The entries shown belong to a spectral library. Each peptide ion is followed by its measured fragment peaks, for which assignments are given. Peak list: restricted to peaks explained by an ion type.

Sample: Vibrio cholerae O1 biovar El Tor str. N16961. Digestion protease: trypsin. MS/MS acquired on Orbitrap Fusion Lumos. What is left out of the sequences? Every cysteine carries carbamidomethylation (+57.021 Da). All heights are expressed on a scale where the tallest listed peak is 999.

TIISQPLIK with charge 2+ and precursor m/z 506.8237
<pre>
mass=101.071, height=42 [imm. Q]
mass=129.102, height=22 [y1-H2O]
mass=147.113, height=23 [y1]
mass=183.150, height=11 [int. PL-CO]
mass=187.144, height=999 [a2]
mass=201.124, height=14 [int. IS]
mass=211.144, height=35 [int. PL]
mass=215.139, height=250 [b2]
mass=216.098, height=16 [int. SQ]
mass=260.197, height=30 [y2]
mass=311.172, height=17 [int. ISQ-H2O]
mass=324.229, height=44 [int. PLI]
mass=328.224, height=13 [b3]
mass=329.183, height=16 [int. ISQ]
mass=426.235, height=40 [int. ISQP]
mass=470.334, height=258 [y4]
mass=581.368, height=36 [y5-NH3]
mass=598.394, height=23 [y5]
mass=685.425, height=280 [y6]
mass=780.499, height=17 [y7-H2O]
mass=798.509, height=713 [y7]
mass=911.593, height=12 [y8]
</pre>
Confidence in the match: 99%

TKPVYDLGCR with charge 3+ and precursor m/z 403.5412
<pre>
mass=136.076, height=594 [imm. Y]
mass=158.092, height=51 [y1-NH3]
mass=169.134, height=310 [int. PV-CO]
mass=175.119, height=287 [y1]
mass=190.065, height=25 [int. GC-CO]
mass=197.129, height=233 [int. PV]
mass=212.140, height=38 [b2-H2O]
mass=218.060, height=66 [int. GC]
mass=230.151, height=78 [b2]
mass=253.133, height=27 [y4²⁺]
mass=279.098, height=45 [int. YD]
mass=318.123, height=59 [y2-NH3]
mass=325.224, height=38 [int. KPV]
mass=335.150, height=100 [y2]
mass=360.193, height=60 [int. PVY]
mass=375.142, height=65 [y3-NH3]
mass=392.172, height=999 [y3]
mass=409.245, height=57 [b4-NH3]
mass=426.273, height=61 [b4]
mass=475.220, height=384 [int. PVYD]
mass=505.256, height=489 [y4]
mass=602.270, height=65 [y5-H2O]
mass=620.283, height=355 [y5]
mass=704.361, height=88 [b6]
mass=765.335, height=37 [y6-H2O]
mass=783.347, height=101 [y6]
</pre>
Confidence in the match: 98%